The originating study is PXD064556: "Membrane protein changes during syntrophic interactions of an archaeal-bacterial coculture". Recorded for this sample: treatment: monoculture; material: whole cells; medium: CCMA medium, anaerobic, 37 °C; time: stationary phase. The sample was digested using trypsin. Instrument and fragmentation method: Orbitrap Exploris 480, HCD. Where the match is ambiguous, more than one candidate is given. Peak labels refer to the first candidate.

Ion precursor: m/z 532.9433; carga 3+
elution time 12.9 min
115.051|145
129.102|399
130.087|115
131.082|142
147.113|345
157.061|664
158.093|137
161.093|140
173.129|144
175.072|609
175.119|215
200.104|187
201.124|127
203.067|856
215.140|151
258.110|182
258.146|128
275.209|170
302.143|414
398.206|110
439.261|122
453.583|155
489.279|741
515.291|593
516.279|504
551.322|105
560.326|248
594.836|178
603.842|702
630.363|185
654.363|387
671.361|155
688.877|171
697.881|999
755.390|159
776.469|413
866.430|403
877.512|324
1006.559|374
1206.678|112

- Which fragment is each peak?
  147.113 = y1; 275.209 = y2; 551.322 = y4; 776.469 = y6; 877.512 = y7; 439.261 = y7^2; 1006.559 = y8; 560.326 = y9^2; 1206.678 = y10; 603.842 = y10^2; 654.363 = y11^2; 697.881 = y12^2; 755.390 = y13^2; 203.067 = b2; 129.102 = y1-H2O; 130.087 = y1-NH3; 594.836 = y10-H2O^2; 688.877 = y12-H2O^2; 175.072 = a2; 173.129 = internal SL-CO; 201.124 = internal SL; 258.146 = internal EK; 630.363 = internal PKFEK

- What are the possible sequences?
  {"SDSTSLETPKFEKK": "high"}